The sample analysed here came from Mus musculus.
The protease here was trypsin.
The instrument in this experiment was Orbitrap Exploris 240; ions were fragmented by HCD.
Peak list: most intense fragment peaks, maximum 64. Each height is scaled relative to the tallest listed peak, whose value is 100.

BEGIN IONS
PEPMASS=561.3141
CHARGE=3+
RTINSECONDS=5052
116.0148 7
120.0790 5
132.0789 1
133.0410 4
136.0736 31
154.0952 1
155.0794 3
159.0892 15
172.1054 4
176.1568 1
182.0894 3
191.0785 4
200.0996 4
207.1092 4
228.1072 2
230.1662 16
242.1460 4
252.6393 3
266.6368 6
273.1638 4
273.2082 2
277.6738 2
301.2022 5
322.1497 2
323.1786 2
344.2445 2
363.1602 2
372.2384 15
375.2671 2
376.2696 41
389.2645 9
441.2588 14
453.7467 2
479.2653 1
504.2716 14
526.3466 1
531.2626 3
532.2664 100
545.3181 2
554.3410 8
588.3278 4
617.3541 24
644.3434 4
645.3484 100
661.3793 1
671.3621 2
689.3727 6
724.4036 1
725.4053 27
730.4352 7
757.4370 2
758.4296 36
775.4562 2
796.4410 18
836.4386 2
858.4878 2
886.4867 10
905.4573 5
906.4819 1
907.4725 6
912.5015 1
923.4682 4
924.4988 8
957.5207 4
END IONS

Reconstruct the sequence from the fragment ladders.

Precursor: m/z 561.3141; charge: 3+; neutral mass: 1680.920 Da.

The y series goes from the C-terminus, and its starting value is water plus a proton (19.018):
y1 376.2696: +357.2518 = K(+229.16)
y3 725.4053: +349.1357 = a mass that would fit W + Y
y4 796.4410: +71.0357 = A
y5 924.4988: +128.0578 = Q
From the last y ion up to MH+: 757.43 = residues not identified by this step

b series, reading in from the N-terminus, initial value a proton (1.007):
b1 301.2022: +300.1949 = A with the terminal +229.16
b2 372.2384: +71.0362 = A
b3 532.2664: +160.0280 = C(+57.02)
b4 645.3484: +113.0820 = L/I
b5 758.4296: +113.0812 = L/I
b6 886.4867: +128.0571 = Q
b7 957.5207: +71.0340 = A
Delta mass, final b ion to full peptide (MH+ minus water): 706.40 = residues not identified by this step

Together the steps give (+229.16)-AAC(+57.02)LLQA<349.1357>K(+229.16), with each open stretch written as its mass. Leu and Ile weigh the same, so both are written L.

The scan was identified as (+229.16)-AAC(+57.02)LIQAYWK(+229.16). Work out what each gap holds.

The gap of 349.1357 is YW, calculated 349.143.
The peptide's calculated mass is 1680.943 Da.

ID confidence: very strong
Interpreted peaks: y1+ at 376.2696 | y3+ at 725.4053 | y4+ at 796.4410 | y5+ at 924.4988 | b1+ at 301.2022 | b2+ at 372.2384 | b3+ at 532.2664 | b4+ at 645.3484 | b5+ at 758.4296 | b6+ at 886.4867 | b7+ at 957.5207 | y2-NH3+ at 545.3181 | y2-NH3++ at 273.1638 | y5-NH3+ at 907.4725 | a1+ at 273.2082 | a2+ at 344.2445 | a3+ at 504.2716 | a4+ at 617.3541 | a5+ at 730.4352 | a6+ at 858.4878 | int. QA-CO at 172.1054 | int. QA at 200.0996 | int. IQ at 242.1460 | int. QAY at 363.1602 | Imm-C(cam) at 133.0410 | Imm-Y at 136.0736 | Imm-W at 159.0892 | intact tag at 230.1662